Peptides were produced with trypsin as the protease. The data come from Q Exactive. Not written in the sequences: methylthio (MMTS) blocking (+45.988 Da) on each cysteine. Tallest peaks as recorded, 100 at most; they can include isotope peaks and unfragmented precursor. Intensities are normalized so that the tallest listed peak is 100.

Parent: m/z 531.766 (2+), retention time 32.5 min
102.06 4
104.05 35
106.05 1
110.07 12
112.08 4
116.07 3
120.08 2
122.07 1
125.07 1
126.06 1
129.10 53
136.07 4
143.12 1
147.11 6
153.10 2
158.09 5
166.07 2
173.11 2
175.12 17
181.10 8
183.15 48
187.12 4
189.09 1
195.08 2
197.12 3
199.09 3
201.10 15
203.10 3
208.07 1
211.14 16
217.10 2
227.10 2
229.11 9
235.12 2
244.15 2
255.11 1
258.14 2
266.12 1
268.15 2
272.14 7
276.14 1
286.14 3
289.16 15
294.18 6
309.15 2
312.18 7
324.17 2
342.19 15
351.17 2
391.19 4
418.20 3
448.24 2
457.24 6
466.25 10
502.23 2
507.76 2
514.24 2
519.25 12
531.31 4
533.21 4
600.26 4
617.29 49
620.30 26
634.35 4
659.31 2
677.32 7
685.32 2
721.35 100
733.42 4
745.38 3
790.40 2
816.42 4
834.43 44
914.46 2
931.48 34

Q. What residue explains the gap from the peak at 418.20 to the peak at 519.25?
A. The gap amounts to 101.05; the matching residue is threonine (T) at residue mass 101.05.

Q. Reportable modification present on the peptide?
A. None.

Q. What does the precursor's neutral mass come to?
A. 1061.517 Da, calculated as (m/z − 1.00728) × 2.

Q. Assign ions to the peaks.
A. {"175.12": "y1", "289.16": "y2", "418.20": "y3", "519.25": "y4", "620.30": "y5", "721.35": "y6", "834.43": "y7", "931.48": "y8", "466.25": "y8^2", "342.19": "b3", "158.09": "y1-NH3", "502.23": "y4-NH3", "816.42": "y7-H2O", "914.46": "y8-NH3", "457.24": "y8-H2O^2", "324.17": "b3-H2O", "201.10": "a2", "183.15": "internal PI-CO", "203.10": "internal TT", "211.14": "internal PI", "102.06": "immonium E", "104.05": "immonium M"}

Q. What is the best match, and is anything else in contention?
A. MPITTTENR, high, 99%

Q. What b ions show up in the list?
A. b3.

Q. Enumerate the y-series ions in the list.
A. y1, y2, y3, y4, y5, y6, y7 and y8.

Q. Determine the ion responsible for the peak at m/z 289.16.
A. m/z 289.16 = y2; the last 2 residues (NR), charge 1+.

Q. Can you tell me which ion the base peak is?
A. m/z 721.35, ion y6, the last 6 residues (TTTENR), charge 1+.